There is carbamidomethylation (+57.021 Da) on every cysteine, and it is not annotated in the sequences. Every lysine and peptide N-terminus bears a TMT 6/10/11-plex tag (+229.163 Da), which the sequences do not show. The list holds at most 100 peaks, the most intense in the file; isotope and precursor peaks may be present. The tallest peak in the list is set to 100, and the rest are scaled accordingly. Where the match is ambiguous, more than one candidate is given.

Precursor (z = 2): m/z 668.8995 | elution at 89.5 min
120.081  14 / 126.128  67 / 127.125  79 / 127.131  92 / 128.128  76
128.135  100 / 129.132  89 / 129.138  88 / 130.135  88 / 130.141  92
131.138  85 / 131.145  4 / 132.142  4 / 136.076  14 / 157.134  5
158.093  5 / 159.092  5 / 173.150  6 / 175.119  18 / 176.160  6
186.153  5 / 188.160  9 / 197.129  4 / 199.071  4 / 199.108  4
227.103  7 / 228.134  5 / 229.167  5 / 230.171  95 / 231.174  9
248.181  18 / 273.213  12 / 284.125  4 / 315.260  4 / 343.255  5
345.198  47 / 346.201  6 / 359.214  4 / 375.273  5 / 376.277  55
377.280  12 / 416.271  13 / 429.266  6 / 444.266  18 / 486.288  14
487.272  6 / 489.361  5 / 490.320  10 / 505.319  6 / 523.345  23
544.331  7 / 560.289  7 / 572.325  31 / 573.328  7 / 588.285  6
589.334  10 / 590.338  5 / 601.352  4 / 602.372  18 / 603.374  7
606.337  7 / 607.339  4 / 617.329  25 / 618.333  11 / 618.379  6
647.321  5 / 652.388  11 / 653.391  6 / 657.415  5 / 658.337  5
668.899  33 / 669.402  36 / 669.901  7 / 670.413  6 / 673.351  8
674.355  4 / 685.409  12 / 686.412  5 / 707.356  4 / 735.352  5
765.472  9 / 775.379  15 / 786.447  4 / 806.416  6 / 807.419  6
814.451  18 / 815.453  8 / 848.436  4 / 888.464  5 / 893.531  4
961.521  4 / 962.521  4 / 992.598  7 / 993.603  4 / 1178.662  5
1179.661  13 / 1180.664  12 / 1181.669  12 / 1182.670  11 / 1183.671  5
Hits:
  DVQLEFK (prob. 99%)
Modified residues: only the fixed ones
Molecular formula: C56[13C]8H103N11[15N]2O17
Mass error: +3.0 ppm
Matched intensity: 76%
Residues whose order the peaks leave open: none
Fragment ions:
imm F 120.081
reporter ion 126.128
reporter ion 127.125
reporter ion 127.131
reporter ion 128.128
reporter ion 128.135
reporter ion 129.132
reporter ion 129.138
reporter ion 130.135
reporter ion 130.141
reporter ion 131.138
reporter ion 131.145
reporter ion M+1 132.142
whole tag 230.171
whole tag M+1 231.174
b1 345.198
b1 M+1 346.201
y1 376.277
y1 M+1 377.280
a2 416.271
b2 444.266
y2 523.345
a3 544.331
b3 572.325
b3 M+1 573.328
y3 652.388
y3 M+1 653.391
a4 657.415
prec++ 668.899
prec++ M+1 669.402
prec++ M+2 669.901
b4 685.409
b4 M+1 686.412
y4 765.472
b5 814.451
b5 M+1 815.453
y5 893.531
b6 961.521
b6 M+1 962.521
y6 992.598
y6 M+1 993.603

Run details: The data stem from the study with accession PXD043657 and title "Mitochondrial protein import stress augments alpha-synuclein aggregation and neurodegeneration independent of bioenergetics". This sample is of Mus musculus origin. Recorded for this sample: material: spinal cord, Triton X-100 insoluble fraction; extract: 0.5% Triton X-100 insoluble fraction. For digestion, trypsin was used. Measured on Orbitrap Fusion Lumos.